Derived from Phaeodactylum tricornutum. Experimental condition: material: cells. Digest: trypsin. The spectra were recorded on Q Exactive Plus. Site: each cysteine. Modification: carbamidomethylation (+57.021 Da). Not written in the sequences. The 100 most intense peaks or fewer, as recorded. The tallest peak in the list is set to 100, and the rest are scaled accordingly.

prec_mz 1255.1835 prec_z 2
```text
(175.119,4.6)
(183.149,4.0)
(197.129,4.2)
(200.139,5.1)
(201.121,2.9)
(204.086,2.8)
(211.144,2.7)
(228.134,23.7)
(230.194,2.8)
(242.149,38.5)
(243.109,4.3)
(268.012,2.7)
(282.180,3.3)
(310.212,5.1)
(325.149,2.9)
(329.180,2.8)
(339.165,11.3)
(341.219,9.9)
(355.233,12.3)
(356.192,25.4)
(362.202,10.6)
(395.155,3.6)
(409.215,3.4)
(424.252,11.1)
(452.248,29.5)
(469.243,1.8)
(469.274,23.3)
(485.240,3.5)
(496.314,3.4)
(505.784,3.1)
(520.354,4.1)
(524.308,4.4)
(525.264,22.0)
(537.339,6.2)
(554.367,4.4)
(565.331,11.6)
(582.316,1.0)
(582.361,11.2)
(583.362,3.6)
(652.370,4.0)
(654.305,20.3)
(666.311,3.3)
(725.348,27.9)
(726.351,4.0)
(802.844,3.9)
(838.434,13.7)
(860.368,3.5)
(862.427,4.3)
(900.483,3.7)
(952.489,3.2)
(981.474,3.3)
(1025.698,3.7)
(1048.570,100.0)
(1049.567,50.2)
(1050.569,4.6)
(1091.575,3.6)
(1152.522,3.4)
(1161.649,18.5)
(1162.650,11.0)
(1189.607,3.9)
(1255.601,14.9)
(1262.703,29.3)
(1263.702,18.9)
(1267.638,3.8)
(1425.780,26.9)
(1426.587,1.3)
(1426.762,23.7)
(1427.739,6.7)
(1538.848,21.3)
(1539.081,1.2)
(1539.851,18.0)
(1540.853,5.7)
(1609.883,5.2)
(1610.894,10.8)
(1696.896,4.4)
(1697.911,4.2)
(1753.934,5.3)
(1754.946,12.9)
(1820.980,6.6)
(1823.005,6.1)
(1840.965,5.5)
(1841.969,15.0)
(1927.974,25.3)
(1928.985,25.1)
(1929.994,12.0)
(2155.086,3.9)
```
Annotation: 1048.570 y(10)+, 1049.567 y(10)+ M+1, 242.149 b(3)+, 452.248 b(5)-NH3+, 1262.703 y(12)+, 725.348 y(7)+, 1425.780 y(13)+, 1927.974 y(19)+, 1928.985 y(19)+ M+1, 228.134 int IN, 469.274 b(5)+, 525.264 y(5)+, 1538.848 y(14)+, 654.305 y(6)+, 1263.702 y(12)+ M+1, 1161.649 y(11)+, 1539.851 y(14)+ M+1, 838.434 y(8)+, 355.233 b(4)+, 1929.994 y(19)+ M+2, 565.331 b(6)-NH3+, 582.361 b(6)+, 1162.650 y(11)+ M+1, 362.202 y(4)+, 341.219 int IIN, 1540.853 y(14)+ M+2, 1840.965 y(18)+, 1753.934 y(17)+, 1609.883 y(15)+, 200.139 y(2)-H2O+, 1050.569 y(10)+ M+2, 1696.896 y(16)+, 554.367 a(6)+, 524.308 int PLLAE, 1697.911 y(16)+ M+1, 726.351 y(7)+ M+1, 183.149 int LP-CO, 652.370 b(7)-NH3+, 2155.086 y(21)+, 900.483 b(10)+, 583.362 b(6)+ M+1, 201.121 y(2)-NH3+, 329.180 int GSAL, 211.144 int LP
Putative IDs: {"GAIINISSGSALYTLPLLAEYSGAK": "high"}
PTMs: none | Elemental formula: C114H185N27O36 | Calculated mass: 2508.3476 Da | Error: +1.9 ppm | Matched intensity: 73% | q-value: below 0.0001 | Protein's organism: Phaeodactylum tricornutum | Stretches of unproven order: G1-I3, P16-L17, S22-K25